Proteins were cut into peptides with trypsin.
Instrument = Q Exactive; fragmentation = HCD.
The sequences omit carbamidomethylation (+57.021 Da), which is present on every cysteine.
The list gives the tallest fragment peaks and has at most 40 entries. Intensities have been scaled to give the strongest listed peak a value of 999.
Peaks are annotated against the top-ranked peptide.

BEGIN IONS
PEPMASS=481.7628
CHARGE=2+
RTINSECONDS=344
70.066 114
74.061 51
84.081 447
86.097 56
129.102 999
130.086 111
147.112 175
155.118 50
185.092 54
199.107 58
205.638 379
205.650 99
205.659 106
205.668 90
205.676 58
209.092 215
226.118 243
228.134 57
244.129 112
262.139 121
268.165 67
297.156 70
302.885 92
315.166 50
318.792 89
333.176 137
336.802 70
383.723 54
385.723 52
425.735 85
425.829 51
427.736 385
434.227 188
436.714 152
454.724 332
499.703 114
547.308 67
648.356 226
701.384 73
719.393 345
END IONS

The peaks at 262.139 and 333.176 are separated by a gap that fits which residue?
The residue matching the gap of 71.037 is alanine (A), residue mass 71.037.

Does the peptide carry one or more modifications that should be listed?
No modifications to list.

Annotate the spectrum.
147.11 y1 +K; 262.14 y2 +D; 333.18 y3 +A; 434.23 y4 +T; 547.31 y5 +L; 648.36 y6 +T; 719.39 y7 +A; 244.13 b2 +DK; 315.17 b3 +A; 701.38 b7; 129.10 y1-H2O; 130.09 y1-NH3; 226.12 b2-H2O; 297.16 b3-H2O; 74.06 imm. T; 84.08 imm. K-NH3; 86.10 imm. L/I

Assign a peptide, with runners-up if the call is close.
  DKATLTADK 99%

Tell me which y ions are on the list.
y1, y2, y3, y4, y5, y6 and y7.

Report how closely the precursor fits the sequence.
Error in ppm: +3.1 (calculated m/z 481.7613).